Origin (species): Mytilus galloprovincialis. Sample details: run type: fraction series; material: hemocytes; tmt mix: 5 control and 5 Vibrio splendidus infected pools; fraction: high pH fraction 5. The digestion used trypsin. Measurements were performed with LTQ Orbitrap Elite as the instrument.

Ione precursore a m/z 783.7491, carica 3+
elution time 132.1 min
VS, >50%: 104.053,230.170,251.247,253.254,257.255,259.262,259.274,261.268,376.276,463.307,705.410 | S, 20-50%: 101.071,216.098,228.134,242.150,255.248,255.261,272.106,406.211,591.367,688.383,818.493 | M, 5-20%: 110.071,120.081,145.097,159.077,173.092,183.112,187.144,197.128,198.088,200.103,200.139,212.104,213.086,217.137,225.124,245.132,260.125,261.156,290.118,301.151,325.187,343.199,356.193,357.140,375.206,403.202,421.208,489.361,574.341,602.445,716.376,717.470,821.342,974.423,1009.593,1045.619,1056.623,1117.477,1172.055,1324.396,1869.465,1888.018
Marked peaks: y1 at 376.276, y2 at 463.307, y3 at 591.367, y4 at 705.410, y5 at 818.493, y7 at 1045.619, b2 at 159.077, b3 at 290.118, b4 at 403.202, y3-NH3 at 574.341, y4-NH3 at 688.383, b3-H2O at 272.106, b10-H2O at 974.423, a4 at 375.206, int. SAT at 260.125, int. TAQ at 301.151, int. QLN at 356.193, imm Q at 101.071, imm M at 104.053, tag ion at 230.170
Matches:
* ASMLNTDSATAQLNLINQSK(tmt)	0.90
Modified residues: a TMT 6/10/11-plex tag on K20
Elemental formula: C95[13C]4H170N27[15N]O35S
Theoretical neutral mass: 2348.2209 Da
Mass error: +2.0 ppm
Share of listed intensity explained: 41%
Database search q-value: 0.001
From protein: Talin (MGAL_10B081162, A0A8B6F0P5)
Protein positions: 985-1004
Neutral mass: 2348.225 Da